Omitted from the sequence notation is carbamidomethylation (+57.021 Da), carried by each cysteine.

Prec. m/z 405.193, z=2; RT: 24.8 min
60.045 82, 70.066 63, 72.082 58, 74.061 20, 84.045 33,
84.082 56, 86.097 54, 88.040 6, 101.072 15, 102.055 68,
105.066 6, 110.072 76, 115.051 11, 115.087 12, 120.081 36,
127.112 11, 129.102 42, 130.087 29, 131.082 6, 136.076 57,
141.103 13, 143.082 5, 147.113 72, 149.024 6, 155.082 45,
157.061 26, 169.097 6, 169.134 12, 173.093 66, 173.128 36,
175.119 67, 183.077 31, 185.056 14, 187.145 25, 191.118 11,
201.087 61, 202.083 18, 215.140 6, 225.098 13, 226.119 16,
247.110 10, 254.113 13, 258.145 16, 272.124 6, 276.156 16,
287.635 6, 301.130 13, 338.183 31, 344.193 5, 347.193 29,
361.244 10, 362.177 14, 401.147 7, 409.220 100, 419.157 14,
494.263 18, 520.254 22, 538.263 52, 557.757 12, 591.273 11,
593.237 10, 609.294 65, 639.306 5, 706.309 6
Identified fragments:
175.119: y1 +R
338.183: y2 +Y
409.220: y3 +A
538.263: y4 +E
609.294: y5 +A
201.087: b2 +EA
272.124: b3 +A
520.254: y4-H2O
183.077: b2-H2O
254.113: b3-H2O
102.055: a1
173.093: a2
84.045: Imm-E-H2O
136.076: Imm-Y
Candidate peptides:
  EAAEAYR [confident, 98%]
Calculated monoisotopic mass: 808.3715 Da; Share of listed intensity explained: 38%; Cleavages seen: 5 of 6; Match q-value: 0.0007; Organism: Mus musculus; Order not fixed by the main ion series: E1-A2

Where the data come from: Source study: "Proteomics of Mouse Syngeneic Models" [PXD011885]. The biological material was derived from Mus musculus. Conditions of this sample: strain: MC38; tumor type: colorectal cancer; extract: membrane-enriched fraction. The protease here was trypsin. Spectra were recorded on Q Exactive using HCD fragmentation.